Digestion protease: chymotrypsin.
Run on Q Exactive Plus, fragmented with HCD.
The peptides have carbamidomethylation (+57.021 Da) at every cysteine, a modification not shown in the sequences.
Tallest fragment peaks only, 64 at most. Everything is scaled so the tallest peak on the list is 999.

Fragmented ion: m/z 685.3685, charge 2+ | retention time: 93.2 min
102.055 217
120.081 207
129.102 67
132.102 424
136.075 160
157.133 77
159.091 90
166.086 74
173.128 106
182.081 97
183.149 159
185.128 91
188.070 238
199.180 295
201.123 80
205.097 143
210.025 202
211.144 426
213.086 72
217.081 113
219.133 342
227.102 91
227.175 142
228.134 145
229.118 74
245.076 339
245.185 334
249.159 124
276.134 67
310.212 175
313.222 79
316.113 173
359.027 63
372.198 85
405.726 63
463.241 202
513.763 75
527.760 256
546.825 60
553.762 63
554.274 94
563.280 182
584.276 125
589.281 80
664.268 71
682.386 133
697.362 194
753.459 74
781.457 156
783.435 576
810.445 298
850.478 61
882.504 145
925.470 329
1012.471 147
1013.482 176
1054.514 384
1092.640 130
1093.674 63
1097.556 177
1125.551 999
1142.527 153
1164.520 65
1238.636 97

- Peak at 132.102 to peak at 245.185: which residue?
  Gap: 113.083 | Match: leucine or isoleucine (L/I) | Residue mass: 113.084

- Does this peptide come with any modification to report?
  Nope.

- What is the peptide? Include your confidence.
  TNRPDLIDEALL (99%)

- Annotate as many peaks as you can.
  102.055 -> immonium E | 132.102 -> y1 | 227.175 -> y2-H2O | 245.185 -> y2 | 316.113 -> int DEA | 372.198 -> b3 | 405.726 -> b7++ | 463.241 -> b8++ | 527.760 -> b9++ | 554.274 -> b10-H2O++ | 563.280 -> b10++ | 584.276 -> b5 | 697.362 -> b6 | 810.445 -> b7 | 925.470 -> b8 | 1054.514 -> b9 | 1097.556 -> a10 | 1125.551 -> b10 | 1238.636 -> b11

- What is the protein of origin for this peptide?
  Vesicle-fusing ATPase (NSF, P46459), residues 373 to 384.